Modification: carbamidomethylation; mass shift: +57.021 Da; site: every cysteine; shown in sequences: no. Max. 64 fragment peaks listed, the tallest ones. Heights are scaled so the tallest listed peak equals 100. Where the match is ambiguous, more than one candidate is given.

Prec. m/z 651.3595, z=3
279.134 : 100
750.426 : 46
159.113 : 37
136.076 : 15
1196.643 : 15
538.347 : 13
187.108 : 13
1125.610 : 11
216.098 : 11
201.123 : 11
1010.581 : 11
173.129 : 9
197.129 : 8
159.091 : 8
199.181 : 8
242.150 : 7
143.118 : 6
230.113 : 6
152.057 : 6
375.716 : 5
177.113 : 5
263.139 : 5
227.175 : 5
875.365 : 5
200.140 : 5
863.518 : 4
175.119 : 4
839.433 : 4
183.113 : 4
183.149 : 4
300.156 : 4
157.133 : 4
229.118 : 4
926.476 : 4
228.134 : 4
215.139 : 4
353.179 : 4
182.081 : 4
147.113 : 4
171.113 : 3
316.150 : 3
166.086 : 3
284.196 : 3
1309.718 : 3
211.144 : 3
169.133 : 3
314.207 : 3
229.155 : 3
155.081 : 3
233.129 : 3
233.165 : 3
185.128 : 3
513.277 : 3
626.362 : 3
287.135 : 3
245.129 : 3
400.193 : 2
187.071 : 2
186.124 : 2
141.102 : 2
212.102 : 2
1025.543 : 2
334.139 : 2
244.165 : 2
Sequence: SVSQAGLLADFIPDHLLR
Confidence in the match: very strong
PTMs: none
Elemental formula: C88H142N24O26
Theoretical neutral mass: 1951.0527 Da
Precursor mass error: +2.0 ppm
Protein match: Amino acid transporter heavy chain SLC3A2 (Slc3a2, P10852)
Species: Mus musculus
Termini: one end was not made by the enzyme
Order taken from the database: S1-V2, S3-L7, P13-D14, H15-L17
Identified fragments:
* 175.119 = y(1) +R
* 538.347 = y(4) +HLL
* 750.426 = y(6) +PD
* 375.716 = y(6)^2
* 863.518 = y(7) +I
* 1010.581 = y(8) +F
* 1125.610 = y(9) +D
* 1196.643 = y(10) +A
* 1309.718 = y(11) +L
* 187.108 = b(2) +SV
* 159.113 = a(2)
* 242.150 = int AGL
* 284.196 = int GLL
* 287.135 = int SQA
* 300.156 = int LAD
* 334.139 = int ADF

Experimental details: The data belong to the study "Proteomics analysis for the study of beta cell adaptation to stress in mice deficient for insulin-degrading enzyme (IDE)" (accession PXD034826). Taxon: Mus musculus. Conditions of this sample: strain: NOD; material: pancreatic islets. Enzyme: trypsin. The peptides were measured on timsTOF. Multiply charged fragments may be listed at their singly charged m/z, since the data were charge-deconvoluted.